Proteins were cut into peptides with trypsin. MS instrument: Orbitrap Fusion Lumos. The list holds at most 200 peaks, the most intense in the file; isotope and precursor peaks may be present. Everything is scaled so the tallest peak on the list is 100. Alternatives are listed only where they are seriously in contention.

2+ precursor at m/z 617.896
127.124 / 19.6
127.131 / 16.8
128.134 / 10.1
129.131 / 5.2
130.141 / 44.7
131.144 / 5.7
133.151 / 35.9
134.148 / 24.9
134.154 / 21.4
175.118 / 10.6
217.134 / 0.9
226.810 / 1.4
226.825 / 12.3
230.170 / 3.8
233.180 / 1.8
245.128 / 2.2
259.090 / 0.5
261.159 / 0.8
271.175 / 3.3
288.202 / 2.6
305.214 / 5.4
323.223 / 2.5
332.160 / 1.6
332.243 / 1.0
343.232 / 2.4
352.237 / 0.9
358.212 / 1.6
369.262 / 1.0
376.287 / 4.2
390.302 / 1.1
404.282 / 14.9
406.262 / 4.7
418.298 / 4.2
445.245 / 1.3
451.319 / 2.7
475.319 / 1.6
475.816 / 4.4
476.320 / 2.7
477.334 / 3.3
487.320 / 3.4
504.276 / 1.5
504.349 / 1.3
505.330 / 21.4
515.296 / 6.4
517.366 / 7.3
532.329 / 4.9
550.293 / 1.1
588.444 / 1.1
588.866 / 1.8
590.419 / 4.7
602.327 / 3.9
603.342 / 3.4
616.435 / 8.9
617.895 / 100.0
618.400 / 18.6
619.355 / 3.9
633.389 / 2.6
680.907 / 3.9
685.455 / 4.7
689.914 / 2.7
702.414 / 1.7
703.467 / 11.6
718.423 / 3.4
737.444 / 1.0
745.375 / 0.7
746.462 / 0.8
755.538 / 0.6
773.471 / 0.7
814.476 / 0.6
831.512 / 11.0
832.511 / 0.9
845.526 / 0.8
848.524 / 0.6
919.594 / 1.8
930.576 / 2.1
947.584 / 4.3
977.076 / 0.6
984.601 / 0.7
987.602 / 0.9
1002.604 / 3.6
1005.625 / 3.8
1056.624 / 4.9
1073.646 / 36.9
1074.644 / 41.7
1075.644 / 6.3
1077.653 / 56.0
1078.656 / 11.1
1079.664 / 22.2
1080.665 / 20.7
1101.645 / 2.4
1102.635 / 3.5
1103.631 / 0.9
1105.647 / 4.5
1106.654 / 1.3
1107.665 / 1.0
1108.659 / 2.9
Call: (tmtpro)-VLVSPFLR - confident, 98%
PTMs: a TMTpro tag on the N-terminus
Molecular formula: C53[13C]7H100N12[15N]2O13
Intensity explained: 54%
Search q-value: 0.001
Stretches of unproven order: V3-S4, P5-F6
Peak identities:
127.124  reporter ion
127.131  reporter ion
128.134  reporter ion
129.131  reporter ion
130.141  reporter ion
131.144  reporter ion
133.151  reporter ion
134.148  reporter ion
134.154  reporter ion
175.118  y1
271.175  y2-17
288.202  y2
305.214  intact tag
332.160  internal SPF
358.212  internal PFL
376.287  a1
404.282  b1
445.245  internal SPFL
515.296  y4-17
517.366  b2
532.329  y4
588.444  a3
602.327  y5-17
617.895  p^2
618.400  p^2 13C
685.455  b4-18
703.467  b4
718.423  y6
814.476  y7-17
831.512  y7
832.511  y7 13C
919.594  a6
947.584  b6